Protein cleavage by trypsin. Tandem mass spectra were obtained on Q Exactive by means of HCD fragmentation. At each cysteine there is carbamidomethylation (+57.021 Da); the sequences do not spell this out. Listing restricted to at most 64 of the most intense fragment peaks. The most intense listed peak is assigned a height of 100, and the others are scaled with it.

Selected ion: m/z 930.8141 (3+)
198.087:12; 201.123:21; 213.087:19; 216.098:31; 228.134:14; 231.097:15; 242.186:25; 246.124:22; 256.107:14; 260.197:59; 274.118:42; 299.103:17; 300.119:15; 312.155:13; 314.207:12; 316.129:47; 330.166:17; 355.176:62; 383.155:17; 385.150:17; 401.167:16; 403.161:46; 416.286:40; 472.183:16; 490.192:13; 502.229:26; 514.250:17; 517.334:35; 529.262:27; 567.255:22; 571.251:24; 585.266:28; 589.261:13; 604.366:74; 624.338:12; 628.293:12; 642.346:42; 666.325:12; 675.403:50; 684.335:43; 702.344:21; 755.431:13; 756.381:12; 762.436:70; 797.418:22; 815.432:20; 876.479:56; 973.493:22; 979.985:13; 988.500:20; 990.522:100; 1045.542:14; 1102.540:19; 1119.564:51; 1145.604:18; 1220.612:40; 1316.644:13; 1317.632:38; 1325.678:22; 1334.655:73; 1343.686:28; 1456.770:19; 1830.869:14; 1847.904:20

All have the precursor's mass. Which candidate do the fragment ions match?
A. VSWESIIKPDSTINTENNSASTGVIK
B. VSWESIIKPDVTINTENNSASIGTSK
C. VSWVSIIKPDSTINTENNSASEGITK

Best fit: A
Looking at matched b and y ions, we get 19 for A, 6 for B and 0 for C.

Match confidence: secure
Fragment assignments: 198.087 (internal NT-H2O); 201.123 (internal SI); 213.087 (internal PD); 216.098 (internal NT); 228.134 (internal IN); 231.097 (internal TE); 242.186 (y2-H2O); 246.124 (internal SW-CO); 256.107 (internal SW-H2O); 260.197 (y2); 274.118 (internal SW); 300.119 (internal PDS); 312.155 (internal ESI-H2O); 314.207 (internal SII); 316.129 (internal WE); 330.166 (internal ESI); 355.176 (b3-H2O); 385.150 (internal SWE-H2O); 401.167 (internal PDST); 403.161 (internal SWE); 416.286 (y4); 490.192 (internal SWES); 502.229 (b4); 514.250 (internal PDSTI); 517.334 (y5); 571.251 (b5-H2O); 589.261 (b5); 604.366 (y6); 628.293 (internal PDSTIN); 675.403 (y7); 684.335 (b6-H2O); 702.344 (b6); 762.436 (y8); 797.418 (b7-H2O); 815.432 (b7); 876.479 (y9); 973.493 (y10-NH3); 979.985 (y19-NH3 2+); 988.500 (y19 2+); 990.522 (y10); 1102.540 (y11-NH3); 1119.564 (y11); 1220.612 (y12); 1316.644 (y13-H2O); 1317.632 (y13-NH3); 1325.678 (b12-H2O); 1334.655 (y13); 1343.686 (b12); 1456.770 (b13); 1830.869 (y18-NH3); 1847.904 (y18)